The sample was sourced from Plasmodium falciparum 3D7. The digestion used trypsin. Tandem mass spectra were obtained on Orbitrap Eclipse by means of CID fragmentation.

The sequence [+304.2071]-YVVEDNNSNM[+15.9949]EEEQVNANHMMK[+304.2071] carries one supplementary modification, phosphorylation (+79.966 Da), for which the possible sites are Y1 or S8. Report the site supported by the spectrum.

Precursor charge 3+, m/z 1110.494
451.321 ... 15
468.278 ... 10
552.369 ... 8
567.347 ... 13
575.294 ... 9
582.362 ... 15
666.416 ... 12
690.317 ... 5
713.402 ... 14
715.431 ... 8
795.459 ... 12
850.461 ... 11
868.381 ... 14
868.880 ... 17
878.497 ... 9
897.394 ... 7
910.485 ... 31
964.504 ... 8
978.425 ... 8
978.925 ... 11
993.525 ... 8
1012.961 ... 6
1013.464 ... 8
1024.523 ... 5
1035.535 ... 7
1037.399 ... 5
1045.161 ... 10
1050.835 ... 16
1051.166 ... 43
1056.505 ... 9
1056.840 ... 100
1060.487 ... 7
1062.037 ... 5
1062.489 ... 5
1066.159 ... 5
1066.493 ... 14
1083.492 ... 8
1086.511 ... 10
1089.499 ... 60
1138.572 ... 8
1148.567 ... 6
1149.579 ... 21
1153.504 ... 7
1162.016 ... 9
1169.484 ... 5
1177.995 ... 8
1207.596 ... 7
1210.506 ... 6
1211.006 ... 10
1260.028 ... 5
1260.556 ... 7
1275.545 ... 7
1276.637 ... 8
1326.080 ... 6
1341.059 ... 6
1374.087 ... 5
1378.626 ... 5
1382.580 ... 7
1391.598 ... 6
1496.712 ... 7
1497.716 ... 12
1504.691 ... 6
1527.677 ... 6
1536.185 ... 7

With the modification on S8 there is a fit to b2 at 567.347, b3 at 666.416 and b5 at 910.485; with it on Y1 there is not. Result: site S8, [+304.2071]-YVVEDNNS[+79.9663]NM[+15.9949]EEEQVNANHMMK[+304.2071].

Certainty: 99%
Peak annotations: 451.321 (y1), 582.362 (y2), 713.402 (y3), 850.461 (y4), 964.504 (y5), 1035.535 (y6), 1149.579 (y7), 575.294 (y7 2+), 1012.961 (y14 2+), 1210.506 (y17 2+), 468.278 (b1), 567.347 (b2), 666.416 (b3), 795.459 (b4), 910.485 (b5), 1024.523 (b6), 1138.572 (b7), 1207.596 (b8-H3PO4), 1013.464 (y14 2+ iso1), 1211.006 (y17 2+ iso1)